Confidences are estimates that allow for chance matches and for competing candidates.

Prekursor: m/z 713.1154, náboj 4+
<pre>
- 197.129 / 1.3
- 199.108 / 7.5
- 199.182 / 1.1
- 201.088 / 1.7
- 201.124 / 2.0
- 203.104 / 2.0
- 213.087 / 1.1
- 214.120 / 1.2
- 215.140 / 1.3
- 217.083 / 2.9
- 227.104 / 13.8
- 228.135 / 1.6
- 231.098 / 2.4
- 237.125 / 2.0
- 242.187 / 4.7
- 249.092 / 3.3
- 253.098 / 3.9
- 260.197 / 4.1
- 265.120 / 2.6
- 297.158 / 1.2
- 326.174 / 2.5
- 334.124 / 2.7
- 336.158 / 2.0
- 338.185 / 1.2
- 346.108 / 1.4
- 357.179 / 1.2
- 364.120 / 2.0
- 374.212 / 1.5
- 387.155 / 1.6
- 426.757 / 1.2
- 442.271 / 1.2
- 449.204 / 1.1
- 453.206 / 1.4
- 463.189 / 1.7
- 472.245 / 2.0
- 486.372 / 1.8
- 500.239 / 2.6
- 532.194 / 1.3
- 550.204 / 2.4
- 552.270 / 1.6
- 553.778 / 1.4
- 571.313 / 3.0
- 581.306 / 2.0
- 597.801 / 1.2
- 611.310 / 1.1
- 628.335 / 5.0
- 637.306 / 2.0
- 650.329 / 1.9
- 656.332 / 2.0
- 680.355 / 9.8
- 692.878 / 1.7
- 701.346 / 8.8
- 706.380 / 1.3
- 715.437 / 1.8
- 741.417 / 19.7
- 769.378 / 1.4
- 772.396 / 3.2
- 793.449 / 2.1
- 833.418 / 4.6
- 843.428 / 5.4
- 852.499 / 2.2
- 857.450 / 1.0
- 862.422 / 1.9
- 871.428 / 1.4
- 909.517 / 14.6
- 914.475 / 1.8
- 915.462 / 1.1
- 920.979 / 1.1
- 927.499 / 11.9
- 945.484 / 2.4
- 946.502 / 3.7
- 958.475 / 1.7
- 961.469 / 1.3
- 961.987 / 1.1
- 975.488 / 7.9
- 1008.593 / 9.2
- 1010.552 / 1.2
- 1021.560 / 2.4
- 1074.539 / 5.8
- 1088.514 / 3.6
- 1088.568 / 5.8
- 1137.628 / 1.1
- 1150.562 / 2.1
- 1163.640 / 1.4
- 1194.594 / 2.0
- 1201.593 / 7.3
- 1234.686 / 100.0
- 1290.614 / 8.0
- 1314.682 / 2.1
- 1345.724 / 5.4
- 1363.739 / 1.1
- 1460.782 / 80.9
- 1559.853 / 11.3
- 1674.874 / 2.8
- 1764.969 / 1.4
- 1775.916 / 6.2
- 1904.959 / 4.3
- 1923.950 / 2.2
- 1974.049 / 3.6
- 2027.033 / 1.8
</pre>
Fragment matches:
y2	260.197
y4	486.372
y6	715.437
y7	852.499
y7 2+	426.757
y8	909.517
y9	1008.593
y10	1137.628
y11	1234.686
y12	1363.739
y13	1460.782
y14	1559.853
y15	1674.874
y16	1775.916
y17 2+	961.987
b2	242.187
b4	442.271
b5	571.313
b6	628.335
b7	741.417
b8	927.499
b9	1074.539
b11	1290.614
y12-H2O	1345.724
y17-H2O	1904.959
b6-NH3	611.310
b11-NH3 2+	637.306
b17-NH3	1923.950
internal-VP	197.129
internal-PE-CO	199.108
internal-AE	201.088
internal-TD	217.083
internal-PE	227.104
internal-M(+15.99)T	249.092
internal-VPE	326.174
internal-WM(+15.99)	334.124
internal-M(+15.99)TD-H2O	346.108
internal-M(+15.99)TD	364.120
internal-AEEG	387.155
internal-M(+15.99)TDV	463.189
internal-WM(+15.99)TD	550.204
internal-PEPEV	552.270
Proposed peptide: LKAEEGIWM(+15.99)TDVPEPEVGHNDLLIK
Estimated probability: 0.99
Chemical formula: C127H201N31O41S; Species: Enterobacter cloacae; Neutral mass: 2848.432 Da; Residues the ladder does not order: L1-K2, A3-E4, N20-D21, I24-K25

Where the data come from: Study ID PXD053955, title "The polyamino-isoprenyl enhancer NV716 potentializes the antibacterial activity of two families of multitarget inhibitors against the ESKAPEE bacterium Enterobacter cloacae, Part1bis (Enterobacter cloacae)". Material from Enterobacter cloacae was analysed. The digest was prepared with trypsin. MS instrument: Q Exactive Plus. Multiply charged fragments may be listed at their singly charged m/z, since the data were charge-deconvoluted.